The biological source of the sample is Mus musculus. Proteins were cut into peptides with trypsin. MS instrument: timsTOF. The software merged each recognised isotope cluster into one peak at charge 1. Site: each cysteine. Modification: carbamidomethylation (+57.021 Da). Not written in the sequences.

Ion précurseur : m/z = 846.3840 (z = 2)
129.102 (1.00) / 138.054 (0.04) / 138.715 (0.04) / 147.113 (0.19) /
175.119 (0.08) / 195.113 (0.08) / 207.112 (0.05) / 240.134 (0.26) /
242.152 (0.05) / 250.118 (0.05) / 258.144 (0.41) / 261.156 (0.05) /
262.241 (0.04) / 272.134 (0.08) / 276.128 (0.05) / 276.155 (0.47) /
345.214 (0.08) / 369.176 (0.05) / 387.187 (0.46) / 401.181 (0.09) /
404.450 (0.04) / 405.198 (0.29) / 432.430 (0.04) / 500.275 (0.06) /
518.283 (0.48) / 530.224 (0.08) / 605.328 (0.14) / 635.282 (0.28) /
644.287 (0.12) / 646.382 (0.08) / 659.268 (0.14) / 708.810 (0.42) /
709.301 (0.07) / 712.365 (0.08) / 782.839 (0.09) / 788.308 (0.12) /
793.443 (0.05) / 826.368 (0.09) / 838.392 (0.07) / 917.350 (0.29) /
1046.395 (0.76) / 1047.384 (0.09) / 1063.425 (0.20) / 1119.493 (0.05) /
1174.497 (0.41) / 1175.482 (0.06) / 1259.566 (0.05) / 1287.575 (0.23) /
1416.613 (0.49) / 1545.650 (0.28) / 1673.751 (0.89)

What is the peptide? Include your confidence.
RDEEEEEEKLEEK, 99%

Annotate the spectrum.
129.102 y1-H2O | 147.113 y1 | 258.144 y2-H2O | 272.134 b2 | 276.155 y2 | 387.187 y3-H2O | 401.181 b3 | 405.198 y3 | 500.275 y4-H2O | 518.283 y4 | 530.224 b4 | 635.282 b10-H2O++ | 644.287 b10++ | 646.382 y5 | 659.268 b5 | 708.810 b11++ | 788.308 b6 | 917.350 b7 | 1046.395 b8 | 1174.497 b9 | 1287.575 b10 | 1416.613 b11 | 1545.650 b12